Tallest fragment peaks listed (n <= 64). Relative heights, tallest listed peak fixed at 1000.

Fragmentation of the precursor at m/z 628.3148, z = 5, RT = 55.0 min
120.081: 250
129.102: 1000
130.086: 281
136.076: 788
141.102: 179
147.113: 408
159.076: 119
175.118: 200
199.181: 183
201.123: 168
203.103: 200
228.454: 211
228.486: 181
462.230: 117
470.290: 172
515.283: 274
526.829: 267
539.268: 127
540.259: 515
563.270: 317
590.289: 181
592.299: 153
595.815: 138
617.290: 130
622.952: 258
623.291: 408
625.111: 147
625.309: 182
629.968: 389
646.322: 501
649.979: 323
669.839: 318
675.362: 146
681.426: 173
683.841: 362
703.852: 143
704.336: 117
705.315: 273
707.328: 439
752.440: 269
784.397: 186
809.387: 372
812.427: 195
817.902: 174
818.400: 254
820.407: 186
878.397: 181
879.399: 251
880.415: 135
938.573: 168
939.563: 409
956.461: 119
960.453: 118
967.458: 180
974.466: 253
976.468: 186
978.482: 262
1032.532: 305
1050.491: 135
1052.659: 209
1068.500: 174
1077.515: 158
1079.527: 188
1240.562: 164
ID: YRYERLEDQLHDLTDLHQHETANLK (good)
Mods: none
Chemical formula: C136H209N41O45
Precursor error: +1.6 ppm
Explained intensity: 37%
Bond coverage: 10 of 24
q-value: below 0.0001
Taxon: Homo sapiens
Order not fixed by the main ion series: Y1-D8, Q9-L10, T14-D15, H17-Q18, E20-L24
Labelled peaks: {"129.10": "y1-H2O", "136.08": "immonium Y", "540.26": "b12+++", "147.11": "y1", "809.39": "y14-NH3++", "683.84": "b10++", "649.98": "b15+++", "563.27": "b8++", "130.09": "y1-NH3", "818.40": "y14++ M+1", "974.47": "b15++", "812.43": "y7", "817.90": "y14++", "675.36": "y6", "703.85": "y12++", "595.82": "y10++", "539.27": "y9++", "462.23": "y8-NH3++"}

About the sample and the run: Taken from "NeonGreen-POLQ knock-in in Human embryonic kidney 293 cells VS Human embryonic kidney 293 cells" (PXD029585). Organism: Homo sapiens. Experimental condition: strain: HEK-293T; material: nuclear extract; extract: mNeonGreen-Trap immunoprecipitation. Peptides were produced with trypsin as the protease. Instrument = Orbitrap Exploris 480; fragmentation = HCD.